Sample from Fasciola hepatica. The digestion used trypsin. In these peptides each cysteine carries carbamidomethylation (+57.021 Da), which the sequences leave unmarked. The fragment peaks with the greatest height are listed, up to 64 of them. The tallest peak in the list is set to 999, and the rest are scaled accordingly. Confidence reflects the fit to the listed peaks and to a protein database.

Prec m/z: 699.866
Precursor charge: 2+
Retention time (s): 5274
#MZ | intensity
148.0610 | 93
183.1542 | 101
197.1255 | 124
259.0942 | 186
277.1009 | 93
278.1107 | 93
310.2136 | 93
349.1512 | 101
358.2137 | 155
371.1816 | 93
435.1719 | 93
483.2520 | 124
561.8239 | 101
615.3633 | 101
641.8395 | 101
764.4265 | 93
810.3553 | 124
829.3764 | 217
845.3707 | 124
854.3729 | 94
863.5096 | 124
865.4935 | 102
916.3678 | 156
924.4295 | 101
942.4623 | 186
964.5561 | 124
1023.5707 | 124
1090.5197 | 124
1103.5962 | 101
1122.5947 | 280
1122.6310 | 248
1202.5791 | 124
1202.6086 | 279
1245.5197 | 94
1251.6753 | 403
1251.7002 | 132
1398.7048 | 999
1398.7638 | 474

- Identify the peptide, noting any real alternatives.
  VPLFIGHVTSAEE - high, 99%

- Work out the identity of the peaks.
  1251.68 -> b12, 1202.61 -> y11, 1122.63 -> b11, 829.38 -> y8, 259.09 -> y2-H2O, 942.46 -> y9, 358.21 -> internal PLF, 197.13 -> b2, 863.51 -> b8, 964.56 -> b9, 924.43 -> y9-H2O, 561.82 -> b11²⁺, 148.06 -> y1, 277.10 -> y2, 310.21 -> b3, 435.17 -> y4

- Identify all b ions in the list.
  b2, b3, b8, b9, b11 and b12.